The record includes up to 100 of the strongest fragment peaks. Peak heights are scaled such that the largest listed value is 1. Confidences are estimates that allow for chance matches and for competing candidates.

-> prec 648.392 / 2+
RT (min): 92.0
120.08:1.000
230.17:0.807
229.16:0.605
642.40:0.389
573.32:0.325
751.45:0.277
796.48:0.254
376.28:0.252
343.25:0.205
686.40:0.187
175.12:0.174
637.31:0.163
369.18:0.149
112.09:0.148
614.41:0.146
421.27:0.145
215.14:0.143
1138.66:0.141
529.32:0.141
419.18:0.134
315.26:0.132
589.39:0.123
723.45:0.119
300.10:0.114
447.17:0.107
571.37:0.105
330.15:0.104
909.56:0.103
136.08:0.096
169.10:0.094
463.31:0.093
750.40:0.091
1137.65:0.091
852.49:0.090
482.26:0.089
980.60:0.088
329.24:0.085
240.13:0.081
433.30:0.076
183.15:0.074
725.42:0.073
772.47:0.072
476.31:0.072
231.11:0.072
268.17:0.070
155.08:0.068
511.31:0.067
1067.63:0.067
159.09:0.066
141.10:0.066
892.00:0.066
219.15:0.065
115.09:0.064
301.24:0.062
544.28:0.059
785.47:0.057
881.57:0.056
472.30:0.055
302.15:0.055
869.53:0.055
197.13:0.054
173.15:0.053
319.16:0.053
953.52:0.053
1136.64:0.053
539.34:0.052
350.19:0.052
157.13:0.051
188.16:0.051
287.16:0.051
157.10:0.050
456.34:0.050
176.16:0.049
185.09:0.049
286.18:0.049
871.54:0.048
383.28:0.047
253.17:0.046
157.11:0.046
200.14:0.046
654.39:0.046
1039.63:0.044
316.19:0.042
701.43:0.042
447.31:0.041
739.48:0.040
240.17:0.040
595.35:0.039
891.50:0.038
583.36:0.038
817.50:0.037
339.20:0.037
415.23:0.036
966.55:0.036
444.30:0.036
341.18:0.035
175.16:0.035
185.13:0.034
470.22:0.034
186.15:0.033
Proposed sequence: [+229.1629]-LEGLPGLASPL, probability 99%
Modified residues: a TMT 6/10/11-plex tag on the N-terminus
Calculated mass: 1294.7699 Da
Residues whose order the peaks leave open: P5-G6, P10-L11
Fragment annotation: tag ion = 230.17, y2 = 229.16, b4 = 642.40, b6 = 796.48, b1 = 343.25, a4 = 614.41, b3 = 529.32, a1 = 315.26, b7 = 909.56, b8 = 980.60, int GLP = 268.17, b3-18 = 511.31, b9 = 1067.63, a7 = 881.57, b2 = 472.30, a9 = 1039.63, y3 = 316.19, int PGLA = 339.20, a2 = 444.30

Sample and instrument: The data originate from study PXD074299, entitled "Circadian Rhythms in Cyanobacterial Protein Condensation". The sample was sourced from Synechococcus elongatus PCC 7942 = FACHB-805. Recorded for this sample: strain: PCC 7942; time: dusk; extract: insoluble pellet fraction. For digestion, trypsin was used. Measured on Orbitrap Fusion Lumos (HCD).